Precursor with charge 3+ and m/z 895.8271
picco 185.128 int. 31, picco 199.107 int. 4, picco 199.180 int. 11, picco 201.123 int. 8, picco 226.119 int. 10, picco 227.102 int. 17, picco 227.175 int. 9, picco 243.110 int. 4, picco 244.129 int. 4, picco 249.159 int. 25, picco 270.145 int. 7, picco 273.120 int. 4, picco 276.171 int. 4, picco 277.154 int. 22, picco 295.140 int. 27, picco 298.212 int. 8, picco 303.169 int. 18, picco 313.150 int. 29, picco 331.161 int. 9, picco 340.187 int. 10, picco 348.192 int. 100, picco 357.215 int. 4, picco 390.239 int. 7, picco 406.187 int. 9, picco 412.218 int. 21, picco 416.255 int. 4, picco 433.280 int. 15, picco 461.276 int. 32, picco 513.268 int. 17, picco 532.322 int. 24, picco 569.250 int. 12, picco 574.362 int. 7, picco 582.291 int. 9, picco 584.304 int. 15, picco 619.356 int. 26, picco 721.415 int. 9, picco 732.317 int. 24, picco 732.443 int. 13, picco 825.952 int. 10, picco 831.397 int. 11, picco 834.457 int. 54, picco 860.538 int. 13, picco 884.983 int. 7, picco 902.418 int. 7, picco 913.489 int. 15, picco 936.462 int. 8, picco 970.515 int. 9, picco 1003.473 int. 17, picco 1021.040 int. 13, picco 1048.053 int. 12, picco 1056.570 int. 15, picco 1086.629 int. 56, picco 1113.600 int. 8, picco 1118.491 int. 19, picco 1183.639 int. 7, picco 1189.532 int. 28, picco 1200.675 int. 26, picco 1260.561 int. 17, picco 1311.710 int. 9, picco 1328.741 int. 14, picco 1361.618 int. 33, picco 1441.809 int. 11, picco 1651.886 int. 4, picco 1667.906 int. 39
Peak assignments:
- y(4), 532.322
- y(5), 619.356
- y(6), 732.443
- y(7), 860.538
- y(9), 1086.629
- y(10), 1200.675
- y(11), 1328.741
- y(12), 1441.809
- y(12)(2+), 721.415
- y(14), 1667.906
- y(14)(2+), 834.457
- y(15)(2+), 884.983
- y(16)(2+), 913.489
- y(17)(2+), 970.515
- y(18)(2+), 1021.040
- y(19)(2+), 1056.570
- b(2), 185.128
- b(3), 348.192
- b(4), 461.276
- b(5), 574.362
- y(10)-NH3, 1183.639
- y(11)-NH3, 1311.710
- y(14)-NH3(2+), 825.952
- y(19)-NH3(2+), 1048.053
- a(4), 433.280
- int(TP), 199.107
- int(LI-CO), 199.180
- int(LS), 201.123
- int(PE), 227.102
- int(LI), 227.175
- int(QN), 243.110
- int(LY-CO), 249.159
- int(TNG), 273.120
- int(LY), 277.154
- int(LIA), 298.212
- int(PEL), 340.187
- int(LYL), 390.239
- int(PELQN), 582.291
Rank 1: ALYLIATNGTPELQNPEKLSPIFR (confidence 99%)
Calculated mass: 2684.4538 Da; Precursor error: +2.1 ppm; Explained intensity: 66%; Protein match: Serine/threonine-protein kinase PAK 2 (PAK2, Q13177); Precursor neutral mass: 2684.459 Da; Residues the ladder does not order: A1-L2, P11-E12, P16-E17, P21-R24

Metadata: Source organism: Homo sapiens. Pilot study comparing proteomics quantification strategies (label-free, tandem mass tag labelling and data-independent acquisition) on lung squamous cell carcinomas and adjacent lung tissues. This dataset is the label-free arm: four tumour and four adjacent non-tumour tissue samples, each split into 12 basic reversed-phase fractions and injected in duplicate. Sample details: material: lung tissue; clinical group: lung squamous cell carcinoma tumor; method: label-free LC-MS/MS, Q Exactive, basic reversed-phase fractionation; fraction: bRPLC fraction 06. enzyme=trypsin. The experiment used HCD for fragmentation.